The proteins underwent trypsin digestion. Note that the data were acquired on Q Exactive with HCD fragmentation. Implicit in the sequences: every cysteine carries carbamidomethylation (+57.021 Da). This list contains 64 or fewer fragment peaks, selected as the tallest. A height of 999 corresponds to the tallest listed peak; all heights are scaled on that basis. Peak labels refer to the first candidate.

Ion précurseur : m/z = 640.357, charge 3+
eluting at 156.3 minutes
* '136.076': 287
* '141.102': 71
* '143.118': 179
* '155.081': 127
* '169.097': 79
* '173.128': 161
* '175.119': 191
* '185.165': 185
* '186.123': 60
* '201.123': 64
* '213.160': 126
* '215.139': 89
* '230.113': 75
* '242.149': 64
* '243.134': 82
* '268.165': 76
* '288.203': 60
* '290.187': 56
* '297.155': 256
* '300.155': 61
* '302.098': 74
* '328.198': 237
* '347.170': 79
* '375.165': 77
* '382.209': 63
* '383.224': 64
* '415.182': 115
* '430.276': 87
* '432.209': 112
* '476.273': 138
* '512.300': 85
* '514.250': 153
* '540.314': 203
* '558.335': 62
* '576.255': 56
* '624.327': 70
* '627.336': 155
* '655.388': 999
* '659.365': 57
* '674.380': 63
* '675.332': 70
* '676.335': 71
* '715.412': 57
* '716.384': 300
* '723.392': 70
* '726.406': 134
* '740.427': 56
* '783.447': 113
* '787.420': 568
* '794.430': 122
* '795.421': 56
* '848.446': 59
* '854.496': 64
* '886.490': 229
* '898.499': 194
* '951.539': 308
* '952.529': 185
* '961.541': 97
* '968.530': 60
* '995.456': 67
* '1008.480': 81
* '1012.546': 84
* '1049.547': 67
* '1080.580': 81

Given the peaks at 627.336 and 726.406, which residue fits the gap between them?
With a residue mass of 99.068, valine (V) matches the gap of 99.070.

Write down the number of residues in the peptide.
It contains 18 residues.

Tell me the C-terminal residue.
It is arginine (R).

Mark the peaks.
175.119 = y1, 430.276 = y4, 558.335 = y5, 655.388 = y6, 328.198 = y6(2+), 783.447 = y7, 951.539 = y9, 476.273 = y9(2+), 1080.580 = y10, 213.160 = b2, 514.250 = b5, 627.336 = b6, 726.406 = b7, 968.530 = b9, 185.165 = a2, 297.155 = int PAQ, 300.155 = int GEI, 302.098 = int DGE, 415.182 = int DGEI

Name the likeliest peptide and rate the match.
LVDGEIVIEPAQPQALAR [0.99]

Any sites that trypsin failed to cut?
No, none.

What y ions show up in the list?
y1, y4, y5, y6, y7, y9 and y10.

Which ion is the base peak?
Ion: y6. m/z: 655.388. Corresponds to the last 6 residues (PQALAR), charge 1+.